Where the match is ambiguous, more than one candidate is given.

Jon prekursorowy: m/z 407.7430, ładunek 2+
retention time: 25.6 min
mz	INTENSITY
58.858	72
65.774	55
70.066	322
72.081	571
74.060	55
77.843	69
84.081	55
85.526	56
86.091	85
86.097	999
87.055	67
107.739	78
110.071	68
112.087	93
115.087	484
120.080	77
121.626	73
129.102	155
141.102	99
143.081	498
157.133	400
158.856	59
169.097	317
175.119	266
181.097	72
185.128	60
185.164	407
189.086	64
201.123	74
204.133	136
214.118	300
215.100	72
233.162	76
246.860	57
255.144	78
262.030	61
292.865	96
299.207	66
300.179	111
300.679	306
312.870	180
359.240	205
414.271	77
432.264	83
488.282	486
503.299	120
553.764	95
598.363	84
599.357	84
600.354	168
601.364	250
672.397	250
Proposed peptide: AAAIEALR
Confidence: very strong, 98%
Modifications: none
Theoretical neutral mass: 813.4709 Da
Intensity explained: 47%
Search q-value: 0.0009
Observed mass: 813.471 Da
Order not fixed by the main ion series: A6-L7
Assigned peaks:
175.12: y1+
359.24: y3+
488.28: y4+
601.36: y5+
672.40: y6+
143.08: b2+
214.12: b3+
115.09: a2+
157.13: internal-AI-CO
185.13: internal-AI
86.10: immonium L/I
112.09: immonium R-NH3

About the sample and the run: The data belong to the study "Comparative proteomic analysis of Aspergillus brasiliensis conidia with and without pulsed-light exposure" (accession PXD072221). The analysed material came from Aspergillus brasiliensis CBS 101740. Sample conditions: strain: CBS 101740; material: conidia; treatment: untreated control; dose: 0 J/cm2. Proteolytic enzyme: trypsin. Spectrometer: Q Exactive HF.